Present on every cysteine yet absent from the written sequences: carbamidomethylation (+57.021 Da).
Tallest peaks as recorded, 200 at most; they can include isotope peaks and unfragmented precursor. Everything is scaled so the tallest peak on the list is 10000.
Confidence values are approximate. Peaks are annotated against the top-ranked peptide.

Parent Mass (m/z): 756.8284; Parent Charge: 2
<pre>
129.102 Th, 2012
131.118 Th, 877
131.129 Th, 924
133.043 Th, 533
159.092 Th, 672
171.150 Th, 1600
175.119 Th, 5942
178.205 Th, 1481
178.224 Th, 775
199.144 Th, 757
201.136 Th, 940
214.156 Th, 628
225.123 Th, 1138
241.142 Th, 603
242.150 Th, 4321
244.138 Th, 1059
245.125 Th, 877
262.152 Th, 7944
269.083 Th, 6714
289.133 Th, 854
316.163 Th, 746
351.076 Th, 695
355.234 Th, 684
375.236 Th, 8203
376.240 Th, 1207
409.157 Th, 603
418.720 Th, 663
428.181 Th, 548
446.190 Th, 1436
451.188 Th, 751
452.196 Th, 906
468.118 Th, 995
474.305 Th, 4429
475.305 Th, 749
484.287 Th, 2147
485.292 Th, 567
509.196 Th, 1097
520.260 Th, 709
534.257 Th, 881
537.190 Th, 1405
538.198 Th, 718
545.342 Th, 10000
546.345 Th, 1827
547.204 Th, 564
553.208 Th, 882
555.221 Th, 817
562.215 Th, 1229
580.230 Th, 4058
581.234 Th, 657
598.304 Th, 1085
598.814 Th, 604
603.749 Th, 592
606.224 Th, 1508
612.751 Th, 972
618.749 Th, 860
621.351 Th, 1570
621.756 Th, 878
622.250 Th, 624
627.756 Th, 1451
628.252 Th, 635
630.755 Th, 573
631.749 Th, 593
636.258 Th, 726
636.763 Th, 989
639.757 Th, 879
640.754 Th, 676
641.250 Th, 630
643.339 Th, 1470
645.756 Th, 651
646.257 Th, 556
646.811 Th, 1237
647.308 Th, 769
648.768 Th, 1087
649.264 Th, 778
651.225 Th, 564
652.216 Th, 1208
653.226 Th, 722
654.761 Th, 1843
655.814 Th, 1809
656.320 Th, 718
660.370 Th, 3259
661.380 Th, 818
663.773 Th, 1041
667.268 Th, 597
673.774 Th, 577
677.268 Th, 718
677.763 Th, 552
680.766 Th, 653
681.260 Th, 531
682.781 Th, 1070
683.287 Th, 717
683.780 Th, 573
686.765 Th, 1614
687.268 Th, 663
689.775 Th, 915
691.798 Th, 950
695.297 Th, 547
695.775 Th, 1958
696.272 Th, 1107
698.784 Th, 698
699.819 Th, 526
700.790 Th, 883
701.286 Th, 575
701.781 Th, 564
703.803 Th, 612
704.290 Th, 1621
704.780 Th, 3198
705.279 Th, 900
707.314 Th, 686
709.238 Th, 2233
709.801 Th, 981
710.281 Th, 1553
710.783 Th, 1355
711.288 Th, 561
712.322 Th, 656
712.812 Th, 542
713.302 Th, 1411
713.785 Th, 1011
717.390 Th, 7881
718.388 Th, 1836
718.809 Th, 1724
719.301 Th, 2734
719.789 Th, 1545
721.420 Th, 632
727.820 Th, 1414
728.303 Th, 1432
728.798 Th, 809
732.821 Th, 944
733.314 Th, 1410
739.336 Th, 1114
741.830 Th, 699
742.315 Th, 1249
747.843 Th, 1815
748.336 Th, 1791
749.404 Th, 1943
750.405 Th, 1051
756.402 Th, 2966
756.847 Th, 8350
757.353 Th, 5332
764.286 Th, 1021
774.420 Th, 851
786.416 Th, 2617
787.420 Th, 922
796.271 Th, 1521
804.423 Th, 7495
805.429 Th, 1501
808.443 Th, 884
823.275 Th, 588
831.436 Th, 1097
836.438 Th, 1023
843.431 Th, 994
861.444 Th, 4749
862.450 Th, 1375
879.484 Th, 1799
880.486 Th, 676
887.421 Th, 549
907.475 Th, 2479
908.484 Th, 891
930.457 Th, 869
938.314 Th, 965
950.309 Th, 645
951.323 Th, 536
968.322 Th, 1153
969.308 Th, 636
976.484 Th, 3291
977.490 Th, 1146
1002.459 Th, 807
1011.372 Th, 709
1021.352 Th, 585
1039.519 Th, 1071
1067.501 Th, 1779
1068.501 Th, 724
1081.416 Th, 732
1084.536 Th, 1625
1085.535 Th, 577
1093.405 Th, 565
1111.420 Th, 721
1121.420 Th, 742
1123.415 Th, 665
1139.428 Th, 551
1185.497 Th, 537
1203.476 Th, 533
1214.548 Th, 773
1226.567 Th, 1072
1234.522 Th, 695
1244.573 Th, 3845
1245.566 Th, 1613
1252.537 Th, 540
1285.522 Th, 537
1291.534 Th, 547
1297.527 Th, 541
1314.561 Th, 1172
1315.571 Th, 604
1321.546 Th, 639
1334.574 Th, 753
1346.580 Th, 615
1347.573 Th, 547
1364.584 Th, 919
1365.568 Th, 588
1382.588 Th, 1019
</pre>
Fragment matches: 175.119 -> y(1); 262.152 -> y(2); 375.236 -> y(3); 474.305 -> y(4); 545.342 -> y(5); 660.370 -> y(6); 717.390 -> y(7); 804.423 -> y(8); 861.444 -> y(9); 636.258 -> y(12)²⁺; 242.150 -> b(2); 355.234 -> b(3); 537.190 -> b(4); 652.216 -> b(5); 709.238 -> b(6); 796.271 -> b(7); 968.322 -> b(9); 244.138 -> y(2)-H2O; 245.125 -> y(2)-NH3; 643.339 -> y(6)-NH3; 786.416 -> y(8)-H2O; 843.431 -> y(9)-H2O; 225.123 -> b(2)-NH3; 950.309 -> b(9)-H2O; 1021.352 -> b(10)-H2O; 214.156 -> a(2); 509.196 -> a(4); 376.240 -> y(3) M+1; 475.305 -> y(4) M+1; 538.198 -> b(4) M+1; 546.345 -> y(5) M+1; 636.763 -> y(12)²⁺ M+1; 718.388 -> y(7) M+1; 787.420 -> y(8)-H2O M+1; 805.429 -> y(8) M+1; 862.450 -> y(9) M+1
ID: IQIEDGSGDAVLSR and an iron(III) ion in place of three protons (+52.911 Da), position not fixed by the fragments
Match probability: 90%

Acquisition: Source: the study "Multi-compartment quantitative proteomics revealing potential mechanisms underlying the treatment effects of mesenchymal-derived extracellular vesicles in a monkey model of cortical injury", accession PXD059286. The material is from Macaca mulatta. Aged female rhesus monkeys received a cortical injury to the hand area of primary motor cortex and were given intravenous vehicle (PBS) or mesenchymal stromal cell-derived extracellular vesicles; brain tissue, CSF and plasma proteomes were profiled over time. These runs are depleted plasma collected 14 days after injury, before the second infusion, from six monkeys. Sample details: material: depleted plasma; health: cortical injury of primary motor cortex; time: 14 days after injury (before second infusion). Peptides were produced with trypsin as the protease. Fragmentation was carried out by HCD, with Orbitrap Fusion Lumos as the instrument.